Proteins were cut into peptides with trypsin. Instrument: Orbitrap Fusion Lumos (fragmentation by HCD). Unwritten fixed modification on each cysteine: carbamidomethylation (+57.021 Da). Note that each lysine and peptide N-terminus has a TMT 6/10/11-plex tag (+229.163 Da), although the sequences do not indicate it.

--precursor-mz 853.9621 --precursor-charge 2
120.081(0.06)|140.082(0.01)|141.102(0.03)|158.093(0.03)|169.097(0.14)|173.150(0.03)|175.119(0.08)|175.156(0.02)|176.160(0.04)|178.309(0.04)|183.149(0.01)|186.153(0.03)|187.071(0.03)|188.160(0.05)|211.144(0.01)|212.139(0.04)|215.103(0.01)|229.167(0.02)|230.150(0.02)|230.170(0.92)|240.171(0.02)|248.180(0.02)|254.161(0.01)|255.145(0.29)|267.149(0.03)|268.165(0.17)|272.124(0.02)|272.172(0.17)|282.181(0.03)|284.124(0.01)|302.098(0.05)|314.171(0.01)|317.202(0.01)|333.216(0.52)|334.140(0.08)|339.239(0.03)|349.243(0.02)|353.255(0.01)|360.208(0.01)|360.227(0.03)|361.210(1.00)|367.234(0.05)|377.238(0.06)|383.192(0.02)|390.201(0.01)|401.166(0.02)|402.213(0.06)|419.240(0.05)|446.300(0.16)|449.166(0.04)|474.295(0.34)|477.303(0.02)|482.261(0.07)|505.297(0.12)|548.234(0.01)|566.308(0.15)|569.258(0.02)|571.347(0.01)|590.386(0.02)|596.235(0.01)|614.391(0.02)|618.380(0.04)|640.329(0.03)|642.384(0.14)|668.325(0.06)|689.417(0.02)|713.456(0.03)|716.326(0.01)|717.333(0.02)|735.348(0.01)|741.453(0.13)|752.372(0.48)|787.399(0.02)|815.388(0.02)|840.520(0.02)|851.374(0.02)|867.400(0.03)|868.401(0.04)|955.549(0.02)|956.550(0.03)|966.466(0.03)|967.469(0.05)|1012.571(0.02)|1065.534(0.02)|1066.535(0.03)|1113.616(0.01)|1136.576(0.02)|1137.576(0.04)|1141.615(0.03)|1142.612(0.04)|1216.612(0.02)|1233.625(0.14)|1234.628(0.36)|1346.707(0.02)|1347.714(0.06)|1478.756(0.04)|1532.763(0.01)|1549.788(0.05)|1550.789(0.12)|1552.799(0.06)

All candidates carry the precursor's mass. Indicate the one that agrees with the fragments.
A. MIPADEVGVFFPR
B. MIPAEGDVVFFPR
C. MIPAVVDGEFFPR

C, i.e. MIPAVVDGEFFPR. Tally of matched b and y ions: 13 for A, 13 for B and 20 for C.

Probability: 0.99
Annotation:
m/z 120.081: immonium F
m/z 141.102: int. PA-CO
m/z 158.093: y1-NH3
m/z 169.097: int. PA
m/z 175.119: y1
m/z 183.149: int. IP-CO
m/z 187.071: int. GE
m/z 211.144: int. IP
m/z 215.103: int. VD
m/z 230.170: cleaved tag
m/z 254.161: y2-H2O
m/z 255.145: y2-NH3
m/z 268.165: int. PAV
m/z 272.124: int. VDG
m/z 272.172: y2
m/z 282.181: int. IPA
m/z 302.098: int. DGE
m/z 314.171: int. VVD
m/z 333.216: a1
m/z 334.140: int. GEF
m/z 361.210: b1
m/z 367.234: int. PAVV
m/z 401.166: int. VDGE
m/z 402.213: y3-NH3
m/z 419.240: y3
m/z 446.300: a2
m/z 449.166: int. DGEF
m/z 474.295: b2
m/z 482.261: int. PAVVD
m/z 566.308: y4
m/z 571.347: b3
m/z 614.391: a4
m/z 642.384: b4
m/z 713.456: a5
m/z 735.348: y6-NH3
m/z 741.453: b5
m/z 752.372: y6
m/z 840.520: b6
m/z 867.400: y7
m/z 868.401: y7 iso1
m/z 955.549: b7
m/z 956.550: b7 iso1
m/z 966.466: y8
m/z 1012.571: b8
m/z 1065.534: y9
m/z 1113.616: a9
m/z 1136.576: y10
m/z 1141.615: b9
m/z 1142.612: b9 iso1
m/z 1233.625: y11
m/z 1346.707: y12